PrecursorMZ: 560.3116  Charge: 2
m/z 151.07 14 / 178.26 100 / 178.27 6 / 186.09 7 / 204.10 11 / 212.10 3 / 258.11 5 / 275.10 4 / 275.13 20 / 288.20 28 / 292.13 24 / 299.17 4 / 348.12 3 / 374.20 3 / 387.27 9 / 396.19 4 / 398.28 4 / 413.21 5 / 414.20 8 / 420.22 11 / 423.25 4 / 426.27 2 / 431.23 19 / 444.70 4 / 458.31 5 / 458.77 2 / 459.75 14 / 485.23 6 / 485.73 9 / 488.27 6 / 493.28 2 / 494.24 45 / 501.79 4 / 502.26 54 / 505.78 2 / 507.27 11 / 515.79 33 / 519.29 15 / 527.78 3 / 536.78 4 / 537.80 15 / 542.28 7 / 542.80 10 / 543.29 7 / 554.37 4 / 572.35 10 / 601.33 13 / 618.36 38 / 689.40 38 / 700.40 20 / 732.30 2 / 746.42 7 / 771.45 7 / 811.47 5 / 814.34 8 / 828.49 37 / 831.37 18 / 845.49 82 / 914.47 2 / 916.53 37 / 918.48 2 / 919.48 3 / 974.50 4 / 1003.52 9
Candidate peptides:
- YQKVVAGVANA	99%
Modified residues: none; Formula: C50H82N14O15; Precursor error: +0.2 ppm; Share of listed intensity explained: 58%; Bond coverage: 9 of 10; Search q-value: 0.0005; Neutral mass: 1118.609 Da
Identified fragments:
204.10  y2
275.13  y3
374.20  y4
431.23  y5
502.26  y6
601.33  y7
700.40  y8
828.49  y9
292.13  b2
420.22  b3
519.29  b4
618.36  b5
689.40  b6
746.42  b7
845.49  b8
423.25  b8++
916.53  b9
458.77  b9++
515.79  b10++
186.09  y2-H2O
258.11  y3-NH3
414.20  y5-NH3
485.23  y6-NH3
811.47  y9-NH3
275.10  b2-NH3
507.27  b10-NH3++
299.17  int(AGVA)
398.28  int(KVVA)

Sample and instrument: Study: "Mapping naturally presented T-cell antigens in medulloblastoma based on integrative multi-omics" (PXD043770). Species: Homo sapiens. The sample: material: brain tumor tissue; clinical group: medulloblastoma; extract: HLA class I immunoprecipitation (W6/32). Peptides analyzed as is, no protease digest. Fragmentation was carried out by CID, with Orbitrap Fusion Lumos as the instrument.